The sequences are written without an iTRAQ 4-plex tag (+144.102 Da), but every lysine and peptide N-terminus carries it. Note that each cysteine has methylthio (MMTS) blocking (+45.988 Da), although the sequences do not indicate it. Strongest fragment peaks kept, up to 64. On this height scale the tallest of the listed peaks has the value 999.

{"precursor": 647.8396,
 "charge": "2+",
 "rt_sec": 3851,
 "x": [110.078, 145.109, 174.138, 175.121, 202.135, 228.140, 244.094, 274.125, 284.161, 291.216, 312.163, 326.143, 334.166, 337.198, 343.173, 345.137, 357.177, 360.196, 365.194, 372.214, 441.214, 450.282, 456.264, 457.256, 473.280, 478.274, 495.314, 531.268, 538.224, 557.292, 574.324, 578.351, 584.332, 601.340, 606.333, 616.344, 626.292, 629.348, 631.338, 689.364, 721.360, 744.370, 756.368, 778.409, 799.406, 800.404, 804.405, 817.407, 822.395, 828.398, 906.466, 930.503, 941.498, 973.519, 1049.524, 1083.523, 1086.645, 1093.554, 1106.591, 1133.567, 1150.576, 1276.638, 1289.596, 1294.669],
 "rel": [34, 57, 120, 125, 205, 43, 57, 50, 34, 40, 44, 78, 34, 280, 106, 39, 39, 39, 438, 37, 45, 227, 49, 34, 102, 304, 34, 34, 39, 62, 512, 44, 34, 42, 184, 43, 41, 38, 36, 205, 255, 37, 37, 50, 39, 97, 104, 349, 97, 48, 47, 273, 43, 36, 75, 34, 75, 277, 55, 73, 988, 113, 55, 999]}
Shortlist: {"GYLQDTLNAR": 0.99}
Elemental formula: C53[13C]3H91N16[15N]O18 | Precursor error: -11.8 ppm | Explained intensity: 56% | Bonds covered: 9 of 9
Assigned peaks:
- y1, 175.121
- y3, 360.196
- y4, 473.280
- y5, 574.324
- y6, 689.364
- y7, 817.407
- y8, 930.503
- y9, 1093.554
- b1, 202.135
- b2, 365.194
- b3, 478.274
- b4, 606.333
- b5, 721.360
- b6, 822.395
- b8, 1049.524
- y3-NH3, 343.173
- y4-NH3, 456.264
- y5-NH3, 557.292
- y7-H2O, 799.406
- y7-NH3, 800.404
- b6-H2O, 804.405
- a1, 174.138
- a2, 337.198
- a3, 450.282
- int. QDT, 345.137
- int. LQD, 357.177
- whole tag, 145.109

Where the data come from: The biological material was derived from Acidithiobacillus ferrooxidans ATCC 53993. Sample details: strain: ATCC 53993; material: cells; itraq mix: control (114), adapted to 100 mM CdSO4 (115), 60 min shock in 75 mM CdSO4 (116). For digestion, trypsin was used. MS used: TripleTOF 5600.